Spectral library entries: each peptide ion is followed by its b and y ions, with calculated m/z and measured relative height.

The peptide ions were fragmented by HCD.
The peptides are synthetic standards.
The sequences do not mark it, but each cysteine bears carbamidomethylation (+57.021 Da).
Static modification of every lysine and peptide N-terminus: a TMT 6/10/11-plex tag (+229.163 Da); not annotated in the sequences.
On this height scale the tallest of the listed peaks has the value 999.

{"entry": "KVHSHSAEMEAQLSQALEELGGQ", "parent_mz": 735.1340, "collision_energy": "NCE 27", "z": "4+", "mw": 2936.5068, "ms2": [[147.0764,454,"y(1)"],[204.0979,250,"y(2)"],[261.1194,295,"y(3)"],[374.2034,182,"y(4)"],[445.5909,45,"b(8)(3+)"],[489.2711,23,"b(9)(3+)"],[503.2460,68,"y(5)"],[532.2852,204,"b(10)(3+)"],[555.9643,250,"b(11)(3+)"],[598.6505,795,"b(12)(3+)"],[632.2886,68,"y(6)"],[636.3452,227,"b(13)(3+)"],[665.3558,91,"b(14)(3+)"],[667.8827,91,"b(8)(2+)"],[708.0421,204,"b(15)(3+)"],[731.7211,999,"b(16)(3+)"],[733.4030,68,"b(9)(2+)"],[745.3727,91,"y(7)"],[769.4158,159,"b(17)(3+)"],[797.9243,159,"b(10)(2+)"],[812.4299,272,"b(18)(3+)"],[816.4098,68,"y(8)"],[833.4428,227,"b(11)(2+)"],[855.4442,386,"b(19)(3+)"],[893.1389,68,"b(20)(3+)"],[897.4720,454,"b(12)(2+)"],[912.1460,68,"b(21)(3+)"],[944.4683,45,"y(9)"],[954.0141,227,"b(13)(2+)"],[997.5302,68,"b(14)(2+)"],[1031.5004,68,"y(10)"],[1061.5594,45,"b(15)(2+)"],[1097.0780,68,"b(16)(2+)"]]}

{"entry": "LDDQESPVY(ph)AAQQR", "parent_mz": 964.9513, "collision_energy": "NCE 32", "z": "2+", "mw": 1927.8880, "ms2": [[175.1190,290,"y(1)"],[303.1775,120,"y(2)"],[343.2543,230,"b(1)"],[431.2361,110,"y(3)"],[458.2812,470,"b(2)"],[502.2732,100,"y(4)"],[573.3082,999,"b(3)"],[678.7997,20,"y(11)(2+)"],[701.3668,160,"b(4)"],[816.3400,60,"y(6)"],[830.4093,330,"b(5)"],[917.4413,360,"b(6)"],[1012.4612,230,"y(8)"],[1014.4941,30,"b(7)"],[1099.4932,190,"y(9)"],[1113.5625,90,"b(8)"],[1228.5358,20,"y(10)"],[1356.5922,80,"y(11)"],[1427.6293,40,"b(10)"],[1471.6213,80,"y(12)"],[1498.6664,40,"b(11)"],[1586.6483,30,"y(13)"],[1626.7250,20,"b(12)"],[1754.7836,20,"b(13)"]]}

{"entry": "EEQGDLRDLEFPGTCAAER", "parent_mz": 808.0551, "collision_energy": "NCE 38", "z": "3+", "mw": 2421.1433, "ms2": [[175.1190,333,"y(1)"],[304.1616,26,"y(2)"],[359.2128,128,"b(1)"],[375.1987,26,"y(3)"],[431.1978,77,"y(8)(2+)"],[446.2358,38,"y(4)"],[488.2554,128,"b(2)"],[504.7320,26,"y(9)(2+)"],[529.2774,51,"b(7)(2+)"],[586.7909,128,"b(8)(2+)"],[606.2664,38,"y(5)"],[616.3140,77,"b(3)"],[643.3329,26,"b(9)(2+)"],[673.3354,51,"b(4)"],[707.3141,26,"y(6)"],[707.8542,179,"b(10)(2+)"],[761.3594,26,"y(13)(2+)"],[764.3356,51,"y(7)"],[781.3884,166,"b(11)(2+)"],[788.3624,858,"b(5)"],[817.9014,999,"y(14)(2+)"],[858.4255,51,"b(13)(2+)"],[861.3883,295,"y(8)"],[901.4465,38,"b(6)"],[908.9494,26,"b(14)(2+)"],[967.9549,26,"y(17)(2+)"],[988.9647,26,"b(15)(2+)"],[1008.4567,141,"y(9)"],[1024.4833,38,"b(16)(2+)"],[1032.4762,38,"y(18)(2+)"],[1060.0018,26,"b(17)(2+)"],[1124.5231,51,"b(18)(2+)"],[1137.4994,38,"y(10)"],[1250.5834,51,"y(11)"],[1365.6104,26,"y(12)"]]}